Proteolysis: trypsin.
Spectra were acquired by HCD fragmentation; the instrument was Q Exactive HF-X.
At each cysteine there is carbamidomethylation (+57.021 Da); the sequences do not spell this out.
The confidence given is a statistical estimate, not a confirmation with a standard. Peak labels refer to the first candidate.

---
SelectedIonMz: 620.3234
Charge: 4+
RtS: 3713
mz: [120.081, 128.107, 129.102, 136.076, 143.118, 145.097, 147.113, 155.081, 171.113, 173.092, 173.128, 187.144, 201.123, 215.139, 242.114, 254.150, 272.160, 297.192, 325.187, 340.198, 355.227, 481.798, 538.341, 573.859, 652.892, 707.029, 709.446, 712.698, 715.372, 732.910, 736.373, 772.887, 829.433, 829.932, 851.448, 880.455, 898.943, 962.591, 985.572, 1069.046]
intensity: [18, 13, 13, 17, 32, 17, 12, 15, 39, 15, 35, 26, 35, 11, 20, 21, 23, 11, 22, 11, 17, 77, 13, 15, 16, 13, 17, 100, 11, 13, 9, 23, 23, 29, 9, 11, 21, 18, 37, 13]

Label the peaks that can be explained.
a2 143.118, int. AT-CO 145.097, int. PG 155.081, b2 171.113, int. AT 173.092, b3-H2O 254.150, b3 272.160, b4-H2O 325.187, int. PK[GG] 340.198, y6++ 355.227, y9++ 481.798, y10++ 538.341, y11++ 573.859, y13++ 652.892, y6 709.446, y19+++ 712.698, y14++ 732.910, b21+++ 736.373, y17++ 898.943, y9 962.591

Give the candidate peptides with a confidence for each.
1. VATAPK[GG]CGDCGTALPGVPALRPR (99%)

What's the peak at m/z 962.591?
m/z 962.591 = y9; the last 9 residues (PGVPALRPR), charge 1+.

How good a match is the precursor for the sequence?
A theoretical m/z of 620.3231 puts the error at +0.5 ppm.

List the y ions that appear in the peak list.
y6, y9, y10, y11, y13, y14, y17 and y19.